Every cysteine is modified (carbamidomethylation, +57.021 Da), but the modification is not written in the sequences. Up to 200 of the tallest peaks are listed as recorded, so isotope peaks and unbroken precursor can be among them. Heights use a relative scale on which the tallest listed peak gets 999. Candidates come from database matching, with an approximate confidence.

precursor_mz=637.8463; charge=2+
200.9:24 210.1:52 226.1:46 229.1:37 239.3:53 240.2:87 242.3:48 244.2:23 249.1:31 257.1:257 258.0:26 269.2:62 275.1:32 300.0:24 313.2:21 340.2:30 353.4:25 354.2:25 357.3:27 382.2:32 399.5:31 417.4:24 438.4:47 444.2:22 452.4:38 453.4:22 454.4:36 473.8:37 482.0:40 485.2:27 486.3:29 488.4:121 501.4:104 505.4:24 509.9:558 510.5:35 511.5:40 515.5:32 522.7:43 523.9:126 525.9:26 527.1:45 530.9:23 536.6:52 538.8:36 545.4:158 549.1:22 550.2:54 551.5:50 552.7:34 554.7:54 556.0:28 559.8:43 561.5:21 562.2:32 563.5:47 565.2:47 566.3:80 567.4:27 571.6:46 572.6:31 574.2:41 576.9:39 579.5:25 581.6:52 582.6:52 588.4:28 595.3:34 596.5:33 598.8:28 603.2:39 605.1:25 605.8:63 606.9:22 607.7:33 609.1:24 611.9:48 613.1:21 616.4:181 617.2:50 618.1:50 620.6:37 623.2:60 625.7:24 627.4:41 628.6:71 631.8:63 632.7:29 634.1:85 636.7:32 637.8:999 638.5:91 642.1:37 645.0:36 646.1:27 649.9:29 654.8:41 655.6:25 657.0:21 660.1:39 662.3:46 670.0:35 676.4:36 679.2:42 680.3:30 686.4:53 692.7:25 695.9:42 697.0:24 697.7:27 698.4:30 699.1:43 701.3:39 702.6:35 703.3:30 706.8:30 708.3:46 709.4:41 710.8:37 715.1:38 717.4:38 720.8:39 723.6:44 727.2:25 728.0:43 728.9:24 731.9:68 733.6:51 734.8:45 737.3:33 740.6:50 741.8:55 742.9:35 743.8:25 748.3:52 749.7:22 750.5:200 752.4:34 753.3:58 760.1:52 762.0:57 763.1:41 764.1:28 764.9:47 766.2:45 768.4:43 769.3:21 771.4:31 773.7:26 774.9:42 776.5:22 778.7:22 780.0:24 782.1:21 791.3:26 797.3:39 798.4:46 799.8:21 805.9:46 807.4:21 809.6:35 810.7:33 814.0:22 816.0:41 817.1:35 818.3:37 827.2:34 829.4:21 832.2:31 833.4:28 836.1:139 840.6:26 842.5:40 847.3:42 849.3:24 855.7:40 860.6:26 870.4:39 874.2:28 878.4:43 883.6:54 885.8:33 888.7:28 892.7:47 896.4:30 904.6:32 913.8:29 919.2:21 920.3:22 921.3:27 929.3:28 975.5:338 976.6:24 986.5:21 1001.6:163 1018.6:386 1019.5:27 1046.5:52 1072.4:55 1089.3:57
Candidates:
1) NAAPK(+43.01)IAQYQK (0.75)
2) other (0.25)
Neutral mass: 1273.678 Da
Explained peaks: 240.2 [b3-NH3], 257.1 [b3], 275.1 [y2], 354.2 [b4], 509.9 [y8++], 545.4 [y9++], 566.3 [y4], 567.4 [y4 isotope], 750.5 [y6], 1001.6 [y8-NH3], 1018.6 [y8], 1019.5 [y8 isotope]

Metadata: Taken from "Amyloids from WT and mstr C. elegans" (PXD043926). Species sampled: Caenorhabditis elegans. Experimental condition: strain: N2; genotype: wild type; material: whole worms; time: young adult; extract: amyloid enrichment (water-recovered, NaCl-precipitated insoluble fraction). Protease: trypsin. MS/MS on Orbitrap Fusion Lumos, fragmentation by HCD. Fragments were measured at unit resolution, so match them within 0.5 m/z.